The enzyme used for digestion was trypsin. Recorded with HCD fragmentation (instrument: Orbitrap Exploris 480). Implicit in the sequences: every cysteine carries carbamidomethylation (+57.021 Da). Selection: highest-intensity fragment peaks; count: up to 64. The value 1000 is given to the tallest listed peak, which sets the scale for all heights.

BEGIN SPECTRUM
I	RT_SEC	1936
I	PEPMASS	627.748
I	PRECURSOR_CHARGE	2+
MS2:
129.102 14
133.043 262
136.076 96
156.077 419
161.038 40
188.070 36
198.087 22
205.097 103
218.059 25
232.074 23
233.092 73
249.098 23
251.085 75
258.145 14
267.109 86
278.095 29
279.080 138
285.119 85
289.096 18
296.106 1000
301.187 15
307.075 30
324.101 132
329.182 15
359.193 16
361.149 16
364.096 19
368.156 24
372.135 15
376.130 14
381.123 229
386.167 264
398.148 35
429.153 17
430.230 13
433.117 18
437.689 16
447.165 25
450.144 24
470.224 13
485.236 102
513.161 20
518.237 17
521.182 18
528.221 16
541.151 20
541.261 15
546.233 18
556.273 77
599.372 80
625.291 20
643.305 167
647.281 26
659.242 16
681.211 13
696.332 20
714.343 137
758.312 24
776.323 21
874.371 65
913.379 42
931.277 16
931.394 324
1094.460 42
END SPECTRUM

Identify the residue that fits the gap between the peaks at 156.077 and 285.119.
The gap equals 129.042 and corresponds to glutamate (E), which has a residue mass of 129.043.

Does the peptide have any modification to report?
Modifications to report: none.

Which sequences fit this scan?
CYGCASAVTEH
ID confidence: high

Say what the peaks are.
133.043 = a1+ | 136.076 = Y immonium | 156.077 = y1+ | 218.059 = GC internal | 232.074 = CA internal | 258.145 = SAV internal | 267.109 = y2-H2O+ | 285.119 = y2+ | 289.096 = GCA internal | 296.106 = a2+ | 324.101 = b2+ | 329.182 = ASAV internal | 359.193 = SAVT internal | 368.156 = y3-H2O+ | 376.130 = GCAS internal | 381.123 = b3+ | 386.167 = y3+ | 437.689 = y8++ | 485.236 = y4+ | 513.161 = a4+ | 541.151 = b4+ | 556.273 = y5+ | 625.291 = y6-H2O+ | 643.305 = y6+ | 681.211 = b6-H2O+ | 696.332 = y7-H2O+ | 714.343 = y7+ | 874.371 = y8+ | 913.379 = y9-H2O+ | 931.394 = y9+ | 1094.460 = y10+